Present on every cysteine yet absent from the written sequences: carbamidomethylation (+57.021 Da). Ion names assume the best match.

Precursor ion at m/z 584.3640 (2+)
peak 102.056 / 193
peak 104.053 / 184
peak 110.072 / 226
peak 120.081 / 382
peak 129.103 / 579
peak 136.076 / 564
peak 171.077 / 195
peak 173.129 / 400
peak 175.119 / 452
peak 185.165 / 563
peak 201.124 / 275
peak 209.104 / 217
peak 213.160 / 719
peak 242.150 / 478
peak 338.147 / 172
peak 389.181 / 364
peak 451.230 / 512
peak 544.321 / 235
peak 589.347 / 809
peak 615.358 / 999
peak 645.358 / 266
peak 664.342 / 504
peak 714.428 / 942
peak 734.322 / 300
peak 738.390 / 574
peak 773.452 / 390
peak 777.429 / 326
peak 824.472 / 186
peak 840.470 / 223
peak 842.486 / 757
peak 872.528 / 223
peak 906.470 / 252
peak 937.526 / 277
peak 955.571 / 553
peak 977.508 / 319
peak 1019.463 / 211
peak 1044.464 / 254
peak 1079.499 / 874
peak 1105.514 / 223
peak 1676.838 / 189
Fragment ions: 175.119 is y1, 185.165 is a2, 213.160 is b2, 544.321 is y5, 615.358 is y6, 714.428 is y7, 842.486 is y8, 955.571 is y9
Match: VLLQVALNAAR
Posterior probability: 0.99
Next best: none in contention
PTMs: none; Mass error: -0.1 ppm; Protein match: Uncharacterized protein (Tb09.211.0170, Q38EE4); Protein positions: 147-157; Observed mass: 1166.713 Da

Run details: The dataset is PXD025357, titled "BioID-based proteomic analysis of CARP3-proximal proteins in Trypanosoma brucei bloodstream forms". The specimen is from Trypanosoma brucei. Sample conditions: material: cells; time: bloodstream form. Peptides were produced with trypsin as the protease. The peptides were measured on Q Exactive. These are deconvoluted peaks, so an ion of higher charge, the precursor included, can appear at its 1+ m/z.